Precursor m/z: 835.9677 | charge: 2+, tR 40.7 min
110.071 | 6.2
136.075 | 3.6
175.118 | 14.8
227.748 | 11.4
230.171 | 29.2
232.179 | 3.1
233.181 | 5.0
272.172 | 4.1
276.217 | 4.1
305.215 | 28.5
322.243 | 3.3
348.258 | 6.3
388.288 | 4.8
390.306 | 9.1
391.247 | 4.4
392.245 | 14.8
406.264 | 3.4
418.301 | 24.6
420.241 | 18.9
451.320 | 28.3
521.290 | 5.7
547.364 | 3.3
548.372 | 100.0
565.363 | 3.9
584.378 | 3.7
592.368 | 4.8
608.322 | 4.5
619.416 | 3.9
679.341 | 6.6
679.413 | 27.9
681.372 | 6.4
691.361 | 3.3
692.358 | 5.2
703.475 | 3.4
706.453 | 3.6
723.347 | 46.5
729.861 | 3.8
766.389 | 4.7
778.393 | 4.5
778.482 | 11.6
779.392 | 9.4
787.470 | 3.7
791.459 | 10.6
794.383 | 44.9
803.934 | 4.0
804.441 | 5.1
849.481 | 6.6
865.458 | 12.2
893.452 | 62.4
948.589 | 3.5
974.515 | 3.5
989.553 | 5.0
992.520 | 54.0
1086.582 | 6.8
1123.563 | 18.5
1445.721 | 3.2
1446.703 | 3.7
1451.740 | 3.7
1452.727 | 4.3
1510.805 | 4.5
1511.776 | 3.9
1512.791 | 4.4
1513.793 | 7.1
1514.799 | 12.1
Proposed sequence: [+304.2071]-DTSDAVVMPK[+304.2071]
Posterior probability: 99%
Calculated mass: 1669.9206 Da
Precursor error: +0.1 ppm
Matched intensity: 63%
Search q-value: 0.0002
Protein's organism: Homo sapiens
Measured neutral mass: 1669.921 Da
Residues the ladder does not order: none
Identified fragments: y2 (548.372), b6 (893.452), b7 (992.520), b4 (723.347), b5 (794.383), cleaved tag (305.215), y1 (451.320), y3 (679.413), b1 (420.241), b8 (1123.563), a1 (392.245), a6 (865.458), y4 (778.482), b2 (521.290), a5 (766.389), b3 (608.322), b7-H2O (974.515), y6 (948.589)

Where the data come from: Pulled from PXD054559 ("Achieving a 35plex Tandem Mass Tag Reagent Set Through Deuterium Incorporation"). Sample from Homo sapiens. Recorded for this sample: material: cells. Protease used: trypsin. Dissociation method: HCD.